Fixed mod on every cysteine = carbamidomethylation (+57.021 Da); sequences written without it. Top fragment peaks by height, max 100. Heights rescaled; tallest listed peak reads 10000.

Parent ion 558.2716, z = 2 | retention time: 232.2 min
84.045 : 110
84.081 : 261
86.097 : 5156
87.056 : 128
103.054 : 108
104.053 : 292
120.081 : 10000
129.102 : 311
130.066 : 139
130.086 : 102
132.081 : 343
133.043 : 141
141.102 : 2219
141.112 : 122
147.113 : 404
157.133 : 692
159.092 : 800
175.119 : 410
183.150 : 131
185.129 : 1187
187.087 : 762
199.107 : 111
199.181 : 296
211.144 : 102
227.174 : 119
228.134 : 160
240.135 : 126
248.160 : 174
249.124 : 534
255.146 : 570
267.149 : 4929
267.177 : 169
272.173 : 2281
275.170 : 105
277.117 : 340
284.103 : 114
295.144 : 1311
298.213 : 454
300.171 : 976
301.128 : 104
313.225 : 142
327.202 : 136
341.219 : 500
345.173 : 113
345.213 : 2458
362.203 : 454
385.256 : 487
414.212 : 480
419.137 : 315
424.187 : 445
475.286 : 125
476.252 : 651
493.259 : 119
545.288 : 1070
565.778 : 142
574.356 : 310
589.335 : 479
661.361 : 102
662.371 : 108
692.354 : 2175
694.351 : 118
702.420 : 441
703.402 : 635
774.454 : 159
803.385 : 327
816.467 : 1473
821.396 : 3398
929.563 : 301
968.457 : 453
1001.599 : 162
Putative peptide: FFEFCIPR
Confidence: 99%
Monoisotopic mass: 1114.5270 Da | Precursor error: +1.5 ppm | Source protein: Thromboxane-A synthase (TBXAS1, P24557) | Organism: Homo sapiens | Residues whose order the peaks leave open: none
Labelled peaks: immonium E-H2O = 84.045; immonium L/I = 86.097; immonium F = 120.081; immonium C(cam) = 133.043; y1 = 175.119; internal-IP-CO = 183.150; internal-IP = 211.144; internal-FE-CO = 249.124; y2-NH3 = 255.146; a2 = 267.149; y2 = 272.173; internal-FE = 277.117; b2 = 295.144; y3 = 385.256; b3 = 424.187; y4 = 545.288; y5 = 692.354; y6-H2O = 803.385; y6 = 821.396; y7 = 968.457
Likely co-fragmented peptide: LWNLLMPTK, charge 2, m/z 558.32; its peaks: y1 = 147.113; y2 = 248.160; b2 = 300.171; y3 = 345.213; b3 = 414.212; y4 = 476.252; y5 = 589.335; y6 = 702.420; y7 = 816.467

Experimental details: This sample is of Homo sapiens origin. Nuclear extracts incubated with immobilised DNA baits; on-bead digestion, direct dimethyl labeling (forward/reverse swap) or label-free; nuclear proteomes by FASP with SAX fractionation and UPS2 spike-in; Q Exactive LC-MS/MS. Conditions of this sample: material: peripheral blood mononuclear cell nuclear extract; treatment: none (nuclear proteome); extract: nuclear extract, FASP digest; method: label-free, SAX fractionation; fraction: SAX pH 8. Digestion was done with trypsin. Precursors were fragmented using HCD.